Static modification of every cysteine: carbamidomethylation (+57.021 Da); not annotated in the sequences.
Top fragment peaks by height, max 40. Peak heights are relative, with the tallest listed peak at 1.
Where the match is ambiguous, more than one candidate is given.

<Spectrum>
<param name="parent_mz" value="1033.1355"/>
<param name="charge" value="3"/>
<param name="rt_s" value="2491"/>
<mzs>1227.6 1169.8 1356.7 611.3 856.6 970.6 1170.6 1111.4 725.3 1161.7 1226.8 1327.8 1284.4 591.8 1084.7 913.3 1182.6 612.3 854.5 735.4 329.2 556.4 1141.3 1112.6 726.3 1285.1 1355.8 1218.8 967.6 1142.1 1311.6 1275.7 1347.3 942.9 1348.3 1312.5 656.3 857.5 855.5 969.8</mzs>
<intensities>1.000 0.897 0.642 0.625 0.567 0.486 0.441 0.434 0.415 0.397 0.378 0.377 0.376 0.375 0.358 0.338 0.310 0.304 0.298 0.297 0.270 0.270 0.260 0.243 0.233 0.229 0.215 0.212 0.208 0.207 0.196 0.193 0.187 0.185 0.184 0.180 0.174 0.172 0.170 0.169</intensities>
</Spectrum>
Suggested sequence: AGGSNGSNNGNNN[+0.9840]NLNQSAEAGSIENPGKPGR (prob. 20%); alternatively AGGSNGSNNGNNNN[+0.9840]LNQSAEAGSIENPGKPGR (prob. 15%); alternatively AGGSNGSNN[+0.9840]GNNNNLNQSAEAGSIENPGKPGR (prob. 15%); alternatively AGGSNGSNNGNN[+0.9840]NNLNQSAEAGSIENPGKPGR (prob. 10%)
The site of the modification is ambiguous.
Precursor neutral mass: 3096.385 Da
Identified fragments (top candidate): 329.2 (y(3)) | 556.4 (y(11)++) | 591.8 (y(12)++) | 611.3 (y(6)) | 612.3 (y(6) iso1) | 656.3 (y(13)++) | 725.3 (y(7)) | 726.3 (y(7) iso1) | 735.4 (y(15)++) | 854.5 (y(8)) | 855.5 (y(8) iso1) | 856.6 (y(17)++) | 913.3 (y(18)++) | 967.6 (y(9)) | 969.8 (y(19)++) | 1084.7 (y(21)++) | 1111.4 (y(11)) | 1112.6 (y(11) iso1) | 1141.3 (b(13)-H2O or y(22)++) | 1169.8 (y(23)++) | 1182.6 (y(12)) | 1226.8 (y(24)++) | 1284.4 (y(25)++) | 1311.6 (y(13)) | 1312.5 (y(13) iso1) | 1327.8 (y(26)++) | 1347.3 (y(27)-H2O++)

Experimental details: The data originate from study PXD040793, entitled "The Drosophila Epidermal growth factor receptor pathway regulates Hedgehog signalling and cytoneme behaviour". This sample is of Drosophila melanogaster origin. The sample: material: whole larvae; genotype: act-Gal4, Gal80ts > UAS-Ihog-RFP; treatment: RFP-Trap pull-down of Ihog-RFP; time: 18 h transgene expression; extract: RFP-Trap immunoprecipitate. Proteolysis was carried out with trypsin. Data were collected with CID fragmentation on LTQ Orbitrap Velos. Fragment masses are of low resolution, good to about 0.5 m/z.